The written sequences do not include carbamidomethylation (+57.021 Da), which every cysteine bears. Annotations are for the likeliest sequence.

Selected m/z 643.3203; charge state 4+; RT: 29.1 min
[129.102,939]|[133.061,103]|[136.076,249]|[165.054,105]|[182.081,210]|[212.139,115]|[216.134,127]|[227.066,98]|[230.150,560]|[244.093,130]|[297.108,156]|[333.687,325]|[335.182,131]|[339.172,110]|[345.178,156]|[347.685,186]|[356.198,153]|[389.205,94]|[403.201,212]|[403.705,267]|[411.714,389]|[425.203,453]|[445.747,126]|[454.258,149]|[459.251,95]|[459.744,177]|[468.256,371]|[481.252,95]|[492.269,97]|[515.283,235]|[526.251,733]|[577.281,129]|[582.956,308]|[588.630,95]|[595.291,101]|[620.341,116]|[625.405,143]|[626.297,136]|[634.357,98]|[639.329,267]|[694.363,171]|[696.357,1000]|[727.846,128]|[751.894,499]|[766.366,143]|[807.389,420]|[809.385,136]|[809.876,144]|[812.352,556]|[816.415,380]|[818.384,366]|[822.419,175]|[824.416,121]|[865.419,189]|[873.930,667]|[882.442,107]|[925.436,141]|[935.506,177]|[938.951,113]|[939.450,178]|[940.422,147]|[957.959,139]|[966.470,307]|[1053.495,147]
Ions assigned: 182.08 is y1+ | 297.11 is y2+ | 425.20 is y3+ | 526.25 is y4+ | 639.33 is y5+ | 696.36 is y6+ | 824.42 is y7+ | 939.45 is y8+ | 818.38 is y14++ | 938.95 is y16++ | 216.13 is b2+ | 481.25 is b4+ | 595.29 is b5+ | 694.36 is b6+ | 347.69 is b6++ | 822.42 is b7+ | 411.71 is b7++ | 935.51 is b8+ | 468.26 is b8++ | 751.89 is b13++ | 816.42 is b14++ | 873.93 is b15++ | 582.96 is b15+++ | 966.47 is b17++ | 807.39 is y7-NH3+ | 403.71 is y7-H2O++ | 809.39 is y14-H2O++ | 809.88 is y14-NH3++ | 335.18 is b3-H2O+ | 577.28 is b5-H2O+ | 339.17 is b6-NH3++ | 403.20 is b7-NH3++ | 459.25 is b8-H2O++ | 459.74 is b8-NH3++ | 865.42 is b15-NH3++ | 957.96 is b17-NH3++ | 212.14 is int. TK-H2O | 230.15 is int. TK | 244.09 is int. DQ | 345.18 is int. TKD | 136.08 is Y immonium
ID: SKHQNVQLPREGQEDQGLTKDY
Confidence: 99%
Elemental formula: C108H172N34O39; Precursor error: +0.0 ppm; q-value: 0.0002; Protein: Polypyrimidine tract-binding protein 1 (PTBP1, P26599); Organism: Homo sapiens; Order not fixed by the main ion series: S1-K2, H3-Q4, P9-Q13

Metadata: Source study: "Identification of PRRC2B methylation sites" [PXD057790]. Organism(s): Homo sapiens. The sample: strain: HEK 293T; extract: chymotrypsin digest. Enzymatic digestion was performed using chymotrypsin. The instrument in this experiment was Q Exactive; ions were fragmented by HCD.